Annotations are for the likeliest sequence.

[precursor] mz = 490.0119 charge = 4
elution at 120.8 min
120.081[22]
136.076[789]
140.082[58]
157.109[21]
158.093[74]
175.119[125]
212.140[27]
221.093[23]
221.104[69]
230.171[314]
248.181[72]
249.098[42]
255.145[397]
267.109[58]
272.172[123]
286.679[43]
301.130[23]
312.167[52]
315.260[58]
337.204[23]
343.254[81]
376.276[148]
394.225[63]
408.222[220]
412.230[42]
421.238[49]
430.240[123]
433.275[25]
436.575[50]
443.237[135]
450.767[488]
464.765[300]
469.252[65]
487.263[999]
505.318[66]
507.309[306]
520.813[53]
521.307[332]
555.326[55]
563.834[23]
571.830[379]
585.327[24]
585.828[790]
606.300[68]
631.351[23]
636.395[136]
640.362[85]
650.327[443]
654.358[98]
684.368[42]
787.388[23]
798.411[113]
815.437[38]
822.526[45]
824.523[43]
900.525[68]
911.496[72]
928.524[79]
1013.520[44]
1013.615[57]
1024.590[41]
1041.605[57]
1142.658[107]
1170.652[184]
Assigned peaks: 175.12 [y(1)], 272.17 [y(2)], 430.24 [y(4)], 487.26 [y(5)], 650.33 [y(6)], 787.39 [y(7)], 286.68 [b(2)^2], 815.44 [b(4)], 408.22 [b(4)^2], 928.52 [b(5)], 464.77 [b(5)^2], 1041.61 [b(6)], 521.31 [b(6)^2], 1170.65 [b(7)], 585.83 [b(7)^2], 654.36 [b(8)^2], 436.58 [b(8)^3], 157.11 [y(1)-H2O], 158.09 [y(1)-NH3], 255.15 [y(2)-NH3], 412.23 [y(4)-H2O], 469.25 [y(5)-H2O], 555.33 [b(2)-NH3], 684.37 [b(3)-NH3], 798.41 [b(4)-NH3], 911.50 [b(5)-NH3], 900.53 [a(5)], 1013.62 [a(6)], 1142.66 [a(7)], 221.09 [YG internal], 249.10 [EH-H2O internal], 267.11 [EH internal], 301.13 [HY internal], 136.08 [imm(Y)], 230.17 [tag ion]
Peptide: [TMT6plex]-WRENLLEHYGGTPR, probability 99%
Monoisotopic mass: 1956.0169 Da
Precursor error: +0.8 ppm
Intensity explained: 70%
Bonds covered: 10 of 13
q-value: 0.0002
Source protein: Nidogen-2 (NID2, Q14112)
Protein positions: 1022-1035
Taxon: Homo sapiens
Stretches of unproven order: W1-R2, E3-N4, G11-T12

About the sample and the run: Source species: Homo sapiens. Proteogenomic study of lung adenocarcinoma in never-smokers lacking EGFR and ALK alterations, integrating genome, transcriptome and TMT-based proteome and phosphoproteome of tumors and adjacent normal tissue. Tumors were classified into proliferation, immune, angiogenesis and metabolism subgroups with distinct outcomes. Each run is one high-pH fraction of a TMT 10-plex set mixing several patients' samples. Recorded for this sample: material: lung tissue; clinical group: never-smoker lung adenocarcinoma without EGFR or ALK alteration; extract: tryptic peptides, high-pH reversed-phase fraction, global proteome; fraction: 24. Proteolytic enzyme: trypsin. MS2 spectra: HCD, acquired on Q Exactive.